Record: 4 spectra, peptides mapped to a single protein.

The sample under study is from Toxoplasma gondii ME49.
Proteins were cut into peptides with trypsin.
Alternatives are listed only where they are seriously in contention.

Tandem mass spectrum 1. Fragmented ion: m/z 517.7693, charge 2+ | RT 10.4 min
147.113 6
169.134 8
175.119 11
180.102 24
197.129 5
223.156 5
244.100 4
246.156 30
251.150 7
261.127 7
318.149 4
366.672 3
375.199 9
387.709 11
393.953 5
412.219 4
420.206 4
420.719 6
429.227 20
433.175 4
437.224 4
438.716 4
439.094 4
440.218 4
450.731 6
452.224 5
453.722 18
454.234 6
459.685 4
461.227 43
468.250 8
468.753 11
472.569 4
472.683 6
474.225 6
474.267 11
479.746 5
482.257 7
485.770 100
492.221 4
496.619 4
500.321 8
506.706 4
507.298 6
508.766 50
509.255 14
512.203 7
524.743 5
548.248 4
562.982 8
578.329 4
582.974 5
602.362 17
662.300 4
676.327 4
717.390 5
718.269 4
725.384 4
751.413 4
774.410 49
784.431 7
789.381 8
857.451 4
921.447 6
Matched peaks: 175.12 (y1+ +R) | 246.16 (y2+ +A) | 375.20 (y3+ +E) | 474.27 (y4+ +V) | 602.36 (y5+ +K) | 717.39 (y6+ +D) | 774.41 (y7+ +G) | 387.71 (y7++) | 921.45 (y8+ +M(+15.99)) | 461.23 (y8++) | 261.13 (b2+ +LM(+15.99)) | 318.15 (b3+ +G) | 433.18 (b4+ +D) | 789.38 (b7+ +KVE) | 857.45 (y8-CH4SO+) | 429.23 (y8-CH4SO++) | 452.22 (y8-H2O++) | 197.13 (b2-CH4SO+) | 725.38 (b7-CH4SO+) | 485.77 (prec-CH4SO++) | 508.77 (prec-H2O++) | 509.26 (prec-NH3++)
Possible sequences:
#1 LM(+15.99)GDKVEAR	near certain, 99%

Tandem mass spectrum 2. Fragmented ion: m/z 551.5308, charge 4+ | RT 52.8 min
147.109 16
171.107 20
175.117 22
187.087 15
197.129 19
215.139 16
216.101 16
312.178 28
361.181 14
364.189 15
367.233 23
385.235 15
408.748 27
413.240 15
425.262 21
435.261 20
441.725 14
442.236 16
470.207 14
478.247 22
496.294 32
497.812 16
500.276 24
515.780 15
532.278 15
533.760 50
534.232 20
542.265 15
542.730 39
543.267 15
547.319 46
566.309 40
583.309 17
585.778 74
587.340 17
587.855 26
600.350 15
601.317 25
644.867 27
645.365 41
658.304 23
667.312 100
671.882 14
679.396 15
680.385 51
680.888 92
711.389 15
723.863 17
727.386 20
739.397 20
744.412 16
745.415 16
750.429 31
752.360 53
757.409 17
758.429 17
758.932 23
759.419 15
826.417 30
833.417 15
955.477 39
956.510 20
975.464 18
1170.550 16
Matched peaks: 175.12 (y1+ +R) | 312.18 (y2+ +H) | 425.26 (y3+ +L) | 496.29 (y4+ +A) | 711.39 (y6+ +SQ) | 826.42 (y7+ +D) | 542.27 (y9++ +QE) | 1170.55 (y10+ +S) | 585.78 (y10++) | 667.31 (y11++ +Y) | 752.36 (y13++ +GI) | 413.24 (b4+) | 601.32 (b6+ +TS) | 757.41 (b8+ +VG) | 658.30 (y11-H2O++) | 583.31 (b6-H2O+) | 739.40 (b8-H2O+) | 215.14 (a2+) | 364.19 (int(IYS))
Possible sequences:
#1 ELGITSVGIYSQEDSQALHR	near certain, 99%

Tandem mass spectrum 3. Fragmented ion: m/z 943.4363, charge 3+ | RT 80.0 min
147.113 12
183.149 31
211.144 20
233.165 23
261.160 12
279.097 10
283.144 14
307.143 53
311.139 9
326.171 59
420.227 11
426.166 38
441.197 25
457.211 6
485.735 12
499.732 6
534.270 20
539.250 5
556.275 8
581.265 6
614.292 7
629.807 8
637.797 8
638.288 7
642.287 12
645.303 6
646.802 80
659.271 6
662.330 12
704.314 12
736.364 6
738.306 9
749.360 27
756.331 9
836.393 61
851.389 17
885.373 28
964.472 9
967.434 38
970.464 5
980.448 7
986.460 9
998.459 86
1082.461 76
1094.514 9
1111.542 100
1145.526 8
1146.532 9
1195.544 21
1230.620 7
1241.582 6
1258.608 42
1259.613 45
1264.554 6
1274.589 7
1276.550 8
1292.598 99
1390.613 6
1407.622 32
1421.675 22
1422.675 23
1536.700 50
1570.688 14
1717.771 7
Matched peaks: 147.11 (y1+ +K) | 307.14 (y2+ +C(+57.02)) | 420.23 (y3+ +I) | 534.27 (y4+ +N) | 662.33 (y5+ +Q) | 749.36 (y6+ +S) | 836.39 (y7+ +S) | 967.43 (y8+ +M) | 1082.46 (y9+ +D) | 1195.54 (y10+ +L) | 1292.60 (y11+ +P) | 646.80 (y11++) | 1407.62 (y12+ +D) | 704.31 (y12++) | 1570.69 (y13+ +Y) | 261.16 (b2+ +FI) | 642.29 (b5+ +DEH) | 756.33 (b6+ +N) | 885.37 (b7+ +E) | 998.46 (b8+ +L) | 499.73 (b8++) | 1111.54 (b9+ +L) | 556.28 (b9++) | 1258.61 (b10+ +F) | 629.81 (b10++) | 1421.68 (b11+ +Y) | 1536.70 (b12+ +D) | 645.30 (y5-NH3+) | 1274.59 (y11-H2O+) | 637.80 (y11-H2O++) | 638.29 (y11-NH3++) | 980.45 (b8-H2O+) | 1094.51 (b9-NH3+) | 1241.58 (b10-NH3+) | 233.17 (a2+) | 614.29 (a5+) | 970.46 (a8+) | 1230.62 (a10+) | 183.15 (int(PL-CO)) | 211.14 (int(PL)) | 279.10 (int(YD)) | 283.14 (int(FY-CO)) | 311.14 (int(FY)) | 326.17 (int(DPL)) | 426.17 (int(FYD)) | 441.20 (int(DPLD)) | 457.21 (int(PLDM)) | 539.25 (int(LFYD)) | 1259.61 (b10+ M+1) | 1422.68 (b11+ M+1)
Possible sequences:
#1 FIDEHNELLFYDPLDMSSQNIC(+57.02)K	near certain, 99%

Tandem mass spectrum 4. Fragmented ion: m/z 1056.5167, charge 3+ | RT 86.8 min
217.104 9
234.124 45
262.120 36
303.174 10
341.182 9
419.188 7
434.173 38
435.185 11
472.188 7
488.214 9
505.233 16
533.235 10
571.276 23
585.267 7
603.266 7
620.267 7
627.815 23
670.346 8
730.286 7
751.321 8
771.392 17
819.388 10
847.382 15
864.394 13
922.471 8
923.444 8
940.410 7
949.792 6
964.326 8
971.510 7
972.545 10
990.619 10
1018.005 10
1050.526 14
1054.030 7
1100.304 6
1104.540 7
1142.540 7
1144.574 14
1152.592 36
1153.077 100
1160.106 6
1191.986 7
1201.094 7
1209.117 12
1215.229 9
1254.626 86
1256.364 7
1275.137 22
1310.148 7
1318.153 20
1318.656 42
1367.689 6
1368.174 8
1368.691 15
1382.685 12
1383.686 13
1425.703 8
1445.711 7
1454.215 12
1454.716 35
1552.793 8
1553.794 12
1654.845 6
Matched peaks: 303.17 (y3+ +AGR) | 571.28 (y5+ +HM) | 670.35 (y6+ +V) | 771.39 (y7+ +T) | 971.51 (y9+ +SI) | 1254.63 (y12+ +PGE) | 627.82 (y12++) | 1382.69 (y13+ +Q) | 1552.79 (y15+ +GL) | 1018.01 (y19++) | 1209.12 (y23++) | 1318.15 (y25++ +SM) | 262.12 (b2+ +NF) | 434.17 (b4+ +GD) | 533.24 (b5+ +V) | 620.27 (b6+ +S) | 864.39 (b8+ +ML) | 234.12 (a2+) | 341.18 (int(PTAA)) | 1318.66 (y25++ M+1) | 1383.69 (y13+ M+1) | 1553.79 (y15+ M+1)
Possible sequences:
#1 NFGDVSMLPTAAYFTGLQPGESITVHMAGR	near certain, 99%

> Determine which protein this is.
pyruvate carboxylase (TGME49_284190, S8F846).

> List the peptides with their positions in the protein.
ELGITSVGIYSQEDSQALHR (231-250), LMGDKVEAR (321-329), FIDEHNELLFYDPLDMSSQNICK (663-685), NFGDVSMLPTAAYFTGLQPGESITVHMAGR (1240-1269).

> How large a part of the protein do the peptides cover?
Sequence coverage is 6% (82 of 1391 residues).